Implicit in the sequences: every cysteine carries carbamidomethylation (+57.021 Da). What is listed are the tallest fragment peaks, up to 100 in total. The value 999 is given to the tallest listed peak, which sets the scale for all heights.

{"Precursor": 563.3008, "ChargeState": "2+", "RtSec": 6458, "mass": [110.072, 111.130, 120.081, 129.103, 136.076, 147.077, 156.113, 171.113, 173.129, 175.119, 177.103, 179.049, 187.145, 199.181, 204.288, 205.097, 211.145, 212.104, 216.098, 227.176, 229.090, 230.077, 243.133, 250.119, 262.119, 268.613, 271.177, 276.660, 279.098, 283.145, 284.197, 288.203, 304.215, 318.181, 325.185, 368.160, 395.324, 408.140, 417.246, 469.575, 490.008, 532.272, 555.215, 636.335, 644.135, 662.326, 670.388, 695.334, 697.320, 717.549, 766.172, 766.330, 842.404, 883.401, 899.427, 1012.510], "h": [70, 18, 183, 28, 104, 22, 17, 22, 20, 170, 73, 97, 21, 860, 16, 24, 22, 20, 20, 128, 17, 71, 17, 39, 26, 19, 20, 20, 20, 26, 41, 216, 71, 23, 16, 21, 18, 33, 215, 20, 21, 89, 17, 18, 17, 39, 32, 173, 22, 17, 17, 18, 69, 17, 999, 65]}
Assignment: LIGFYDEIR (prob. 0.99)
Elemental formula: C53H80N12O15 | Calculated mass: 1124.5866 Da | Error: +0.4 ppm | Share of listed intensity explained: 79% | Bond coverage: 8 of 8 | From protein: Inter-alpha-trypsin inhibitor heavy chain H5 (ITIH5, Q86UX2) | Protein's organism: Homo sapiens | Measured neutral mass: 1124.587 Da | Termini: one end was not made by the enzyme
Identified fragments: 899.427 (y7), 199.181 (a2), 288.203 (y2), 417.246 (y3), 120.081 (immonium F), 695.334 (y5), 175.119 (y1), 227.176 (b2), 136.076 (immonium Y), 532.272 (y4), 177.103 (int(GF-CO)), 842.404 (y6), 1012.510 (y8), 284.197 (b3), 408.140 (int(YDE)), 205.097 (int(GF)), 318.181 (int(IGF)), 171.113 (int(IG)), 368.160 (int(GFY)), 271.177 (y2-NH3), 279.098 (int(YD)), 243.133 (int(EI))

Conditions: The specimen is from Homo sapiens. Sample conditions: material: brain microvessels; extract: tryptic peptides (FASP). Proteolysis: trypsin. Spectra were acquired by HCD fragmentation; the instrument was Q Exactive HF.